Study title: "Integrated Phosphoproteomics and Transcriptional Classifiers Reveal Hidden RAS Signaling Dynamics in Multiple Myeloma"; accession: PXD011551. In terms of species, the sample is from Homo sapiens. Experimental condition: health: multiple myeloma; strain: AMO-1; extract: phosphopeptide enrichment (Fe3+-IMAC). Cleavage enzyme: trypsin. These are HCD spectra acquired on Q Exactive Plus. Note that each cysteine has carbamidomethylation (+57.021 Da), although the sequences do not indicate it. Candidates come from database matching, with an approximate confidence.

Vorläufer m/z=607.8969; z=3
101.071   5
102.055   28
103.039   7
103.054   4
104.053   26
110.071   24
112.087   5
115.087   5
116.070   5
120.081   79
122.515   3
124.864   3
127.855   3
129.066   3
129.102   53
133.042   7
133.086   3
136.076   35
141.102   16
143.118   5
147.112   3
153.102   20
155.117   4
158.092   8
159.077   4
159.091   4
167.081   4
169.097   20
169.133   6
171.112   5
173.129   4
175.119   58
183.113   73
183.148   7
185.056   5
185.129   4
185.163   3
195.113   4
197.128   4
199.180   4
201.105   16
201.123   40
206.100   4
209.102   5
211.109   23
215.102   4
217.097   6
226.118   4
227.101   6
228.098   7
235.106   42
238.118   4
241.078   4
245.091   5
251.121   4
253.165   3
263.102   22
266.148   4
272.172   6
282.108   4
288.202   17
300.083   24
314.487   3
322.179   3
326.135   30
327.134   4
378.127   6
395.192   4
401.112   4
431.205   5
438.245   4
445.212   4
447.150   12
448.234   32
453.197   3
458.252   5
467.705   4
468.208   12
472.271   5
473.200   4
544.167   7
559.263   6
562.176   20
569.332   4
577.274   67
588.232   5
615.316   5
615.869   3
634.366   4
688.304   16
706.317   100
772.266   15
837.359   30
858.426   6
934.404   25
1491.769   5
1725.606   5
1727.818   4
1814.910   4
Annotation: {"706.317": "y5", "120.081": "imm(F)", "577.274": "y4", "175.119": "y1", "235.106": "internal DF-CO", "201.123": "a2", "448.234": "y3", "326.135": "b3-H2O", "837.359": "y6", "102.055": "a1", "104.053": "imm(M)", "934.404": "y7", "211.109": "b2-H2O", "263.102": "internal DF", "288.202": "y2", "688.304": "y5-H2O", "158.092": "y1-NH3", "133.042": "imm(C(cam))", "378.127": "internal DFD", "559.263": "y4-H2O", "112.087": "imm(R-NH3)", "431.205": "y3-NH3", "588.232": "b5-H2O", "467.705": "y7²⁺", "473.200": "b4-H2O", "215.102": "internal VD"}
Top hit: EVDFDS[+79.9663]DPMEECLR
Estimated confidence: 99%
Modified residues: phosphorylation on S6; Bond coverage: 7 of 13; Observed mass: 1820.669 Da; Order not shown by the fragments: E1-D7